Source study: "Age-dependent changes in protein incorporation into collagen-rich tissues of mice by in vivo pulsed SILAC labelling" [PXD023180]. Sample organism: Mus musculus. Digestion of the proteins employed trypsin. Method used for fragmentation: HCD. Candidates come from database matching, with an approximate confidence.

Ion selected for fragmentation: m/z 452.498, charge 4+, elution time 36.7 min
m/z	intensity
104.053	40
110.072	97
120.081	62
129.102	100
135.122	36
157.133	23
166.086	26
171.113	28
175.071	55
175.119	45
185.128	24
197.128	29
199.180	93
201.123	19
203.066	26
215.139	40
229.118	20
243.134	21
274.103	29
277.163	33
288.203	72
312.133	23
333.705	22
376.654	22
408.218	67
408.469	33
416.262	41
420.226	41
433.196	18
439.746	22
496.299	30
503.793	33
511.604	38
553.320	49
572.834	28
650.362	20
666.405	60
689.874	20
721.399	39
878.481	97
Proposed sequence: LIDSSDAVKPDGIAHIR [fairly high, 95%]
Molecular formula: C78H131N23O26 | Intensity explained: 38% | Bonds covered: 7 of 16 | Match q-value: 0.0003 | From protein: Collagen alpha-3(VI) chain (Col6a3, E9PWQ3) | Residues: 1437-1453 | Termini: one end was not made by the enzyme | Order not fixed by the main ion series: L1-S4, S5-V8, P10-D11, G12-I13, A14-H15
Ions assigned:
104.053	40	n/a
110.072	97	H immonium
120.081	62	n/a
129.102	100	n/a
135.122	36	n/a
157.133	23	n/a
166.086	26	n/a
171.113	28	n/a
175.071	55	n/a
175.119	45	y1
185.128	24	n/a
197.128	29	n/a
199.180	93	a2
201.123	19	n/a
203.066	26	n/a
215.139	40	n/a
229.118	20	n/a
243.134	21	n/a
274.103	29	int. SDA
277.163	33	n/a
288.203	72	y2
312.133	23	n/a
333.705	22	y6^2
376.654	22	n/a
408.218	67	n/a
408.469	33	n/a
416.262	41	n/a
420.226	41	n/a
433.196	18	n/a
439.746	22	y8^2
496.299	30	y4
503.793	33	y9^2
511.604	38	n/a
553.320	49	n/a
572.834	28	n/a
650.362	20	n/a
666.405	60	y6
689.874	20	y13^2
721.399	39	n/a
878.481	97	y8